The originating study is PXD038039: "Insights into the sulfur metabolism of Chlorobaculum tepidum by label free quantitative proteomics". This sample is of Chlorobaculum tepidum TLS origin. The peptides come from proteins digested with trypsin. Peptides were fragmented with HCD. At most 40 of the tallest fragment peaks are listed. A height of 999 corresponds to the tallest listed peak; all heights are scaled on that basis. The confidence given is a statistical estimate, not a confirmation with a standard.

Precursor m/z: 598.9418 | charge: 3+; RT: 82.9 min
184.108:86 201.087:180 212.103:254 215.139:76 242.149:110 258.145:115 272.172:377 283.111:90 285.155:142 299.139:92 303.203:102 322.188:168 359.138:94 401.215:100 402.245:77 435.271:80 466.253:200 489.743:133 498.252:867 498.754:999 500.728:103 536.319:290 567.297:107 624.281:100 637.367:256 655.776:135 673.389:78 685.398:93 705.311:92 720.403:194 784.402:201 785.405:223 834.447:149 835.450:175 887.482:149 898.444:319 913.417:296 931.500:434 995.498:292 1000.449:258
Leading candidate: NGLTVYM[Oxidation]SPYHDEPR (confidence 0.99)
Molecular formula: C78H115N21O26S; Error: -0.4 ppm; Explained intensity: 18%; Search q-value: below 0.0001; Protein's organism: Chlorobaculum tepidum; Measured neutral mass: 1793.804 Da; Residues whose order the peaks leave open: N1-L3, Y6-M7, P9-D12, P14-R15
Assignments:
y(2)	272.172
y(3)	401.215
y(7)	913.417
y(8)	1000.449
y(8)++	500.728
y(10)++	655.776
y(11)++	705.311
b(3)	285.155
Another precursor seems to contribute: AEPNM[Oxidation]TTIFR (2+, m/z 598.29): b(2) 201.087, y(2) 322.188, y(3) 435.271, y(4) 536.319, y(5) 637.367, y(6) 784.402, y(7) 898.444, y(8) 995.498